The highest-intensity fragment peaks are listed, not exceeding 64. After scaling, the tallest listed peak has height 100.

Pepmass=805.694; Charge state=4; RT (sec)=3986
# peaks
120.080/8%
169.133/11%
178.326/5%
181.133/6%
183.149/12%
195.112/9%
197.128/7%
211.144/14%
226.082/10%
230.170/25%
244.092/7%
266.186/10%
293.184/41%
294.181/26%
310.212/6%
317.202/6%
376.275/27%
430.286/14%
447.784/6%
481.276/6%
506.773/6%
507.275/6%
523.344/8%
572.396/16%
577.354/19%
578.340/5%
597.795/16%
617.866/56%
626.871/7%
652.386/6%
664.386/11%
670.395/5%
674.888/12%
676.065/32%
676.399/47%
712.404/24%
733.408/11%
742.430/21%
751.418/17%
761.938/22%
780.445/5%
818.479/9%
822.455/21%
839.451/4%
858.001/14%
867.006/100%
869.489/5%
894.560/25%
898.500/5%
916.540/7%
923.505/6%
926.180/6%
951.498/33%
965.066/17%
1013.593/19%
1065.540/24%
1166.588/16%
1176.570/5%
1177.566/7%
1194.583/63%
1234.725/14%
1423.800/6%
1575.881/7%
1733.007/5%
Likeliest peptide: (tmt)-SLFSSAENEPPVPLVGNW(ox)RPPQPVK(tmt) [more likely than not, 75%]
Measured neutral mass: 3218.747 Da
Ion assignments: 120.080 -> Imm-F | 169.133 -> PV-CO internal | 183.149 -> PL-CO internal | 195.112 -> PP internal | 197.128 -> PV internal | 211.144 -> PL internal | 226.082 -> EN-H2O internal | 230.170 -> tag ion | 244.092 -> EN internal | 294.181 -> PPV internal | 310.212 -> VPL internal | 317.202 -> b1+ | 376.275 -> y1+ | 430.286 -> b2+ | 447.784 -> y6++ | 481.276 -> PLVGN internal | 572.396 -> y3+ | 577.354 -> b3+ | 578.340 -> y13+++ | 626.871 -> y8++ | 664.386 -> b4+ | 676.065 -> y16+++ | 676.399 -> y16+++ M+1 | 712.404 -> y10++ | 733.408 -> b5-H2O+ | 751.418 -> b5+ | 761.938 -> y11++ | 818.479 -> y12++ | 822.455 -> b6+ | 867.006 -> y13++ | 894.560 -> y6+ | 916.540 -> y14++ | 923.505 -> a7+ | 951.498 -> b7+ | 965.066 -> y15++ | 1013.593 -> y16++ | 1065.540 -> b8+ | 1166.588 -> a9+ | 1176.570 -> b9-H2O+ | 1177.566 -> b9-NH3+ | 1194.583 -> b9+ | 1423.800 -> y10+ | 1733.007 -> y13+

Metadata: The material is from Mus musculus. Recorded for this sample: strain: C57BL/6J; material: quadriceps muscle; extract: TiO2 phosphopeptide enrichment (acetyl-lysine flow-through); sex: female; mixed groups: young, aged, aged + Corylin, pooled reference. Proteolysis was carried out with trypsin. For these measurements the instrument was Orbitrap Fusion Lumos.